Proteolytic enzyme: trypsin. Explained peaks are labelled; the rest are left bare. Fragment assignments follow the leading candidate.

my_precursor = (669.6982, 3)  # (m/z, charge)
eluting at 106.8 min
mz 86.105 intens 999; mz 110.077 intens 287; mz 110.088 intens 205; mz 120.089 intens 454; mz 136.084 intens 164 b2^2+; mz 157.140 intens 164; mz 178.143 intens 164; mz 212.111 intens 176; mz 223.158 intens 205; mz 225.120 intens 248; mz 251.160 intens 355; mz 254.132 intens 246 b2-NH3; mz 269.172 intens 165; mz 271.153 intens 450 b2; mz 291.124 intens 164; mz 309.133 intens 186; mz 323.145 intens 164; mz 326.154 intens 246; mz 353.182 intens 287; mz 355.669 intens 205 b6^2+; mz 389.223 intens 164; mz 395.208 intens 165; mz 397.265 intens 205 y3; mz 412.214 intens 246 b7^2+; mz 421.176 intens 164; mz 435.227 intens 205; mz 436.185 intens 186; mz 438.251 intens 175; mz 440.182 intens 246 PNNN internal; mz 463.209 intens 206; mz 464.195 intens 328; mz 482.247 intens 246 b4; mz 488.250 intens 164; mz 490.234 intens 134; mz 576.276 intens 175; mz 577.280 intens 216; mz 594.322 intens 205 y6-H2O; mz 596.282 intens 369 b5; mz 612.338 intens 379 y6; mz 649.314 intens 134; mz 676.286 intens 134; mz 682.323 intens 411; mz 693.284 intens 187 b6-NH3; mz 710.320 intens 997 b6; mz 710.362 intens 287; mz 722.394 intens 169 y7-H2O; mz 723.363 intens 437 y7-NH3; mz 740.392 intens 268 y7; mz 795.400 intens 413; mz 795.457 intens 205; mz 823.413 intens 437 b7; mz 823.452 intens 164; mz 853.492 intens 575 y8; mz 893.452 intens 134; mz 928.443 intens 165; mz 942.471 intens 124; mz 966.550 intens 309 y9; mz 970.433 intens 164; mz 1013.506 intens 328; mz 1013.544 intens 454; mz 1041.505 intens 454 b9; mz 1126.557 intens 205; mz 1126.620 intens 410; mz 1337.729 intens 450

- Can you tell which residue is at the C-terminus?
  K (lysine).

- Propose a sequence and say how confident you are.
  NRPNNNLFAIIQGGTHLK [99%]

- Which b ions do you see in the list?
  b2, b4, b5, b6, b7 and b9.

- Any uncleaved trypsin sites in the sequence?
  None were missed.